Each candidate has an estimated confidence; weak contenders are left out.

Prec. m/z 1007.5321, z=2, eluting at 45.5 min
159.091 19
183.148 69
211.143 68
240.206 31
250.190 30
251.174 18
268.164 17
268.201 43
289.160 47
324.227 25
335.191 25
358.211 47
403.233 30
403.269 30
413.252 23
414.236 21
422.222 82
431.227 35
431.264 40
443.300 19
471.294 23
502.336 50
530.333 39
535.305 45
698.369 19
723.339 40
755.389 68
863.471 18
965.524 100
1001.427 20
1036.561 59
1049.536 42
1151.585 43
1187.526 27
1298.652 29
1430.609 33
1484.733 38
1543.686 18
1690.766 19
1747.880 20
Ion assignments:
y3	335.191
y4	422.222
y5	535.305
y6	698.369
y7	755.389
y9	965.524
y10	1036.561
y11	1151.585
y12	1298.652
y13	1484.733
b2	268.201
b3	431.264
b4	530.333
b6	863.471
b8	1049.536
b2-H2O	250.190
b2-NH3	251.174
b3-H2O	413.252
b3-NH3	414.236
a2	240.206
a3	403.269
a4	502.336
int PI-CO	183.148
int PI	211.143
int PIG	268.164
int PIGY	431.227
imm. W	159.091
Best match: [Delta:H(2)C(2)]-KLYVWFDAPIGYISSTK [0.90]
Mods: an acetaldehyde adduct on the N-terminus
Calculated monoisotopic mass: 2013.0612 Da
Precursor error: -5.7 ppm
Share of listed intensity explained: 75%
Cleavages seen: 12 of 16
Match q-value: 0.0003
Source protein: Methionine--tRNA ligase (metG, A5FLM7)
Organism: Flavobacterium johnsoniae
Observed mass: 2013.050 Da

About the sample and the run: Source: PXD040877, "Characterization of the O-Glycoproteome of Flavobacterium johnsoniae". The sample was taken from Flavobacterium johnsoniae UW101. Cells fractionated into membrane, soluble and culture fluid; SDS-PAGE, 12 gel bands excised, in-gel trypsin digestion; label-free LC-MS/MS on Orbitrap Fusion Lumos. Experimental condition: strain: UW101; material: soluble fraction; extract: SDS-PAGE gel bands, trypsin digest. The digestion used trypsin. Data acquired on Orbitrap Fusion Lumos.